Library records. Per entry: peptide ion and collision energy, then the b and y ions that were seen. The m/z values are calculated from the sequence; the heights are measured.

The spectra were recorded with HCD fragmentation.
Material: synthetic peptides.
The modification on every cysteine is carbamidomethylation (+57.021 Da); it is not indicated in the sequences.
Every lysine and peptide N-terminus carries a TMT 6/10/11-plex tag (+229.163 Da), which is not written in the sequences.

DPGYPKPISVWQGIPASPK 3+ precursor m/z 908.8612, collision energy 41
  237.168:2 <y2 2+>
  316.202:7 <y4 2+>
  345.197:92 <b1>
  364.729:1 <y5 2+>
  376.276:30 <y1>
  442.250:3 <b2>
  473.328:100 <y2>
  499.271:14 <b3>
  558.826:26 <b6 2+>
  560.361:27 <y3>
  607.353:3 <b7 2+>
  631.398:9 <y4>
  662.335:21 <b4>
  663.895:12 <b8 2+>
  707.411:20 <b9 2+>
  728.450:60 <y5>
  756.443:1 <y12 2+>
  756.945:12 <b10 2+>
  759.387:2 <b5>
  841.534:2 <y6>
  849.985:4 <b11 2+>
  898.556:4 <y7>
  914.014:3 <b12 2+>
  942.525:5 <b13 2+>
  983.598:1 <y14 2+>
  1026.615:1 <y8>
  1116.645:2 <b6>
  1212.694:2 <y9>

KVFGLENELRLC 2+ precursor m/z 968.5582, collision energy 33
  179.048:41 <y1>
  292.133:11 <y2>
  448.234:9 <y3>
  561.318:56 <y4>
  566.860:7 <b6 2+>
  587.428:76 <b1>
  623.882:7 <b7 2+>
  686.497:19 <b2>
  688.403:32 <b8 2+>
  744.945:24 <b9 2+>
  804.403:31 <y6>
  822.995:100 <b10 2+>
  833.565:20 <b3>
  879.538:51 <b11 2+>
  1003.670:10 <b5>
  1103.551:11 <y9>
  1132.713:18 <b6>
  1250.620:20 <y10>
  1349.688:24 <y11>
  1375.799:22 <b8>

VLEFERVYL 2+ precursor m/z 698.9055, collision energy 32
  132.102:5 <y1>
  295.165:35 <y2>
  329.239:79 <b1>
  442.323:28 <b2>
  502.292:100 <b6 2+>
  550.335:28 <y4>
  551.827:28 <b7 2+>
  571.365:61 <b3>
  633.358:86 <b8 2+>
  679.377:6 <y5>
  718.434:29 <b4>
  826.446:34 <y6>
  847.476:26 <b5>
  955.488:27 <y7>
  1068.572:59 <y8>

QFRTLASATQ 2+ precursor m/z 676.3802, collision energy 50
  147.076:89 <y1>
  248.124:28 <y2>
  358.229:100 <b1>
  438.269:11 <b5 2+>
  473.787:8 <b6 2+>
  505.297:37 <b2>
  517.303:7 <b7 2+>
  590.314:2 <y6>
  661.398:4 <b3>
  762.446:6 <b4>
  875.530:3 <b5>
  946.567:2 <b6>
  1033.599:3 <b7>

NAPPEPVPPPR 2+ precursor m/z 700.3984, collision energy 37
  272.172:6 <y2>
  331.703:1 <y6 2+>
  344.213:85 <b1>
  369.224:10 <y3>
  415.250:100 <b2>
  444.751:1 <y8 2+>
  466.277:65 <y4>
  493.277:16 <y9 2+>
  512.303:13 <b3>
  565.346:2 <y5>
  662.398:66 <y6>
  738.398:45 <b5>
  791.441:4 <y7>
  835.451:6 <b6>
  888.494:20 <y8>
  934.520:30 <b7>
  985.547:67 <y9>
  1056.584:17 <y10>

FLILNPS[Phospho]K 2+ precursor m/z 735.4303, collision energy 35
  376.276:61 <y1>
  377.239:61 <b1>
  490.323:94 <b2>
  543.274:3 <y2>
  603.407:100 <b3>
  716.491:67 <b4>
  754.370:2 <y4>
  830.534:81 <b5>

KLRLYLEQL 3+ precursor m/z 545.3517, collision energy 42
  132.102:58 <y1>
  260.160:5 <y2>
  294.218:9 <b1 2+>
  350.760:7 <b2 2+>
  428.810:38 <b3 2+>
  485.352:19 <b4 2+>
  566.884:80 <b5 2+>
  587.428:6 <b1>
  623.426:52 <b6 2+>
  687.947:100 <b7 2+>
  700.512:2 <b2>
  751.977:11 <b8 2+>
  1132.761:2 <b5>

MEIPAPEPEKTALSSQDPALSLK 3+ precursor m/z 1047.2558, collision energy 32
  361.211:17 <b1>
  376.276:25 <y1>
  489.360:8 <y2>
  490.253:67 <b2>
  576.392:25 <y3>
  603.337:100 <b3>
  771.427:25 <b5>
  790.942:8 <b10 2+>
  841.465:8 <b11 2+>
  857.566:100 <y6>
  876.984:17 <b12 2+>
  933.526:25 <b13 2+>
  959.075:8 <y14 2+>
  972.593:8 <y7>
  977.042:17 <b14 2+>
  997.523:17 <b7>
  1072.122:33 <y16 2+>
  1142.101:58 <b17 2+>
  1185.170:17 <y18 2+>
  1269.215:50 <y20 2+>
  1274.715:8 <y10>

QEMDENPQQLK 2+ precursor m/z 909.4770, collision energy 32
  358.229:42 <b1>
  376.276:77 <y1>
  487.271:45 <b2>
  489.360:45 <y2>
  617.418:37 <y3>
  618.312:20 <b3>
  733.339:95 <b4>
  745.477:6 <y4>
  842.530:97 <y5>
  862.381:46 <b5>
  956.573:40 <y6>
  976.424:100 <b6>
  1073.477:5 <b7>
  1085.615:45 <y7>
  1200.642:17 <y8>
  1201.536:25 <b8>
  1329.594:27 <b9>
  1331.683:18 <y9>
  1442.678:21 <b10>
  1460.725:24 <y10>

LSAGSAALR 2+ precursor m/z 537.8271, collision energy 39
  175.119:100 <y1>
  288.203:5 <y2>
  323.188:4 <y7 2+>
  343.254:34 <b1>
  359.240:2 <y3>
  430.286:18 <b2>
  501.323:10 <b3>
  517.309:5 <y5>
  558.345:9 <b4>
  574.331:10 <y6>
  645.377:42 <b5>
  716.414:57 <b6>
  732.400:56 <y8>
  787.451:66 <b7>
  900.535:17 <b8>

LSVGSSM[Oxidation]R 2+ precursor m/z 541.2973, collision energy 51
  175.119:96 <y1>
  343.254:58 <b1>
  430.286:100 <b2>
  529.355:35 <b3>
  586.376:54 <b4>
  673.408:31 <b5>
  760.440:6 <b6>

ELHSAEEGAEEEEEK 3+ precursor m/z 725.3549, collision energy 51
  305.182:51 <b3 2+>
  348.698:36 <b4 2+>
  359.213:94 <b1>
  376.276:22 <y1>
  384.216:8 <b5 2+>
  448.737:6 <b6 2+>
  472.297:100 <b2>
  505.318:11 <y2>
  513.259:2 <b7 2+>
  541.769:2 <b8 2+>
  609.356:20 <b3>
  634.361:6 <y3>
  696.388:10 <b4>
  763.404:3 <y4>
  767.425:3 <b5>
  896.468:2 <b6>

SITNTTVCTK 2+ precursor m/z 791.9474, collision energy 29
  317.202:48 <b1>
  376.276:38 <y1>
  430.286:84 <b2>
  477.323:36 <y2>
  531.334:55 <b3>
  637.354:100 <y3>
  645.377:40 <b4>
  736.422:45 <y4>
  746.425:58 <b5>
  837.470:51 <y5>
  847.472:35 <b6>
  938.518:43 <y6>
  946.541:61 <b7>
  1052.561:41 <y7>
  1106.571:17 <b8>
  1153.608:81 <y8>
  1207.619:9 <b9>
  1266.693:25 <y9>

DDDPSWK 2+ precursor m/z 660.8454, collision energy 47
  345.197:46 <b1>
  376.276:41 <y1>
  460.224:64 <b2>
  562.355:22 <y2>
  575.251:100 <b3>
  649.387:12 <y3>
  672.304:5 <b4>
  746.440:41 <y4>
  759.336:5 <b5>
  861.467:2 <y5>
  945.415:1 <b6>
  976.494:2 <y6>